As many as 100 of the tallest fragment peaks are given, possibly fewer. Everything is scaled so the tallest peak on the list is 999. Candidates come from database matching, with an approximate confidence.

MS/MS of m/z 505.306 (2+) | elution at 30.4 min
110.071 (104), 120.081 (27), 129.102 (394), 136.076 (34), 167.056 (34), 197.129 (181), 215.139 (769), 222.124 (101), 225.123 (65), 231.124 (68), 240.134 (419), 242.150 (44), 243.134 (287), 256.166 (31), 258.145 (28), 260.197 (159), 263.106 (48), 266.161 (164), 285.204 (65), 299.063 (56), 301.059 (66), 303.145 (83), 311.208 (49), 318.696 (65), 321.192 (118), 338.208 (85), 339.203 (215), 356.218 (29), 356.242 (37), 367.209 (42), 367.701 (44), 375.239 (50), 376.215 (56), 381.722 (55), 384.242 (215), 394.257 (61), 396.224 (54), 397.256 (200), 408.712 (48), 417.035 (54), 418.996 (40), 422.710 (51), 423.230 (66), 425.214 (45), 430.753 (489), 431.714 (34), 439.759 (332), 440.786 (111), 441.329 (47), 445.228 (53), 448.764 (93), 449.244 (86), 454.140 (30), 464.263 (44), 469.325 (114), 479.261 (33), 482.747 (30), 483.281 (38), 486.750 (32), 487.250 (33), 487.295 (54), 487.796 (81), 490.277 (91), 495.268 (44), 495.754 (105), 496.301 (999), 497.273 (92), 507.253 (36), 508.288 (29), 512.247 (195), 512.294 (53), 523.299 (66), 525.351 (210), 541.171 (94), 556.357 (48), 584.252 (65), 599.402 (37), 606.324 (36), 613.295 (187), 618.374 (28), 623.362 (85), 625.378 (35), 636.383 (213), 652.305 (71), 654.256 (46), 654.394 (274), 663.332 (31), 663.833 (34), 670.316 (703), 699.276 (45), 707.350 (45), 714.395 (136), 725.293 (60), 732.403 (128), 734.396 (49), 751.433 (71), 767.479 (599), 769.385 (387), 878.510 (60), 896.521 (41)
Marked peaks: 260.197 y2 | 397.256 y3 | 525.351 y4 | 654.394 y5 | 767.479 y6 | 384.242 y6 2+ | 440.786 y7 2+ | 243.134 b2 | 356.218 b3 | 878.510 b7 | 439.759 b7 2+ | 636.383 y5-H2O | 318.696 y5-H2O 2+ | 375.239 y6-H2O 2+ | 225.123 b2-H2O | 338.208 b3-H2O | 732.403 b6-H2O | 430.753 b7-H2O 2+ | 215.139 a2 | 496.301 precursor-H2O 2+ | 240.134 int EK-H2O | 258.145 int EK | 266.161 int KH | 394.257 int KHK | 508.288 int LEKH | 523.299 int EKHK | 110.071 H immonium
Peptide call: EILEKHKL [99%]
Molecular formula: C46H80N12O13
Calculated mass: 1008.5968 Da
Matched intensity: 51%
Bond coverage: 7 of 7
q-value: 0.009
Protein: Tetratricopeptide repeat protein 17 (TTC17, Q96AE7)
Protein positions: 377-384
Species: Homo sapiens
Order not shown by the fragments: none

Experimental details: The sample comes from Homo sapiens. Recorded for this sample: extract: HLA-I bound peptides (immunoprecipitation). No protease was used to prepare these peptides. For these measurements the instrument was Orbitrap Fusion Lumos and fragmentation was done by HCD.